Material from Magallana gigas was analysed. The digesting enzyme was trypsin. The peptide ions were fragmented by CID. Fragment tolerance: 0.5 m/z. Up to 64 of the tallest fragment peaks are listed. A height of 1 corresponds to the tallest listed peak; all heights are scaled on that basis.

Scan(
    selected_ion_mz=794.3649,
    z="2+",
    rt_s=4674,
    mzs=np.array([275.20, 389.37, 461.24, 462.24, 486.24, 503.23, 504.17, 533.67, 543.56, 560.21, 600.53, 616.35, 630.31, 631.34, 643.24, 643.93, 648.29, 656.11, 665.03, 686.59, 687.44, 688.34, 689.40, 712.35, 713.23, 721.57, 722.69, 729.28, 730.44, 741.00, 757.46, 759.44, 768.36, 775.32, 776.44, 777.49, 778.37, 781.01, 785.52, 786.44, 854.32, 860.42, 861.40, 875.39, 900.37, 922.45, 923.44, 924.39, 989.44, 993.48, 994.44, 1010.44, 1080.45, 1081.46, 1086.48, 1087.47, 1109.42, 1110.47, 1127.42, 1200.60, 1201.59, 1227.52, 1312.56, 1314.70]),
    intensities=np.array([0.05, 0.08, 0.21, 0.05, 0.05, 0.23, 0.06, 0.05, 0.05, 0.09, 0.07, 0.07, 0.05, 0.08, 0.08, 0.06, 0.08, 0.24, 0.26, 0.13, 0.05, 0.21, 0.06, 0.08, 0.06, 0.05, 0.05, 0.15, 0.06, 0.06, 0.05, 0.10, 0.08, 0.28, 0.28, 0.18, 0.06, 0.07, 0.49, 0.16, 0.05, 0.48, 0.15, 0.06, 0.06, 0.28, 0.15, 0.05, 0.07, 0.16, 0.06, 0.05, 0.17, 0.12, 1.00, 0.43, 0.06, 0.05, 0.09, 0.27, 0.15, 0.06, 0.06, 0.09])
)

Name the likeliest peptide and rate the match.
1. SEGSFSAFSGAVGQEK 0.99

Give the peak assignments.
* 461.24 = y4
* 560.21 = y5
* 631.34 = y6
* 688.34 = y7
* 775.32 = y8
* 922.45 = y9
* 993.48 = y10
* 1080.45 = y11
* 1227.52 = y12
* 1314.70 = y13
* 686.59 = y14++
* 900.37 = b9
* 1127.42 = b12
* 1312.56 = b14
* 757.46 = y8-H2O
* 648.29 = b7-H2O
* 1010.44 = b11-H2O
* 1109.42 = b12-H2O
* 785.52 = prec-H2O++
* 462.24 = y4 isotope
* 689.40 = y7 isotope
* 923.44 = y9 isotope
* 994.44 = y10 isotope
* 1081.46 = y11 isotope

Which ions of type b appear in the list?
b9, b12 and b14.

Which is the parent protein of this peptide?
ubiquitinyl hydrolase 1 (A0A8W8NKK7), residues 977 to 992; it is shared, with other genes numbering 3.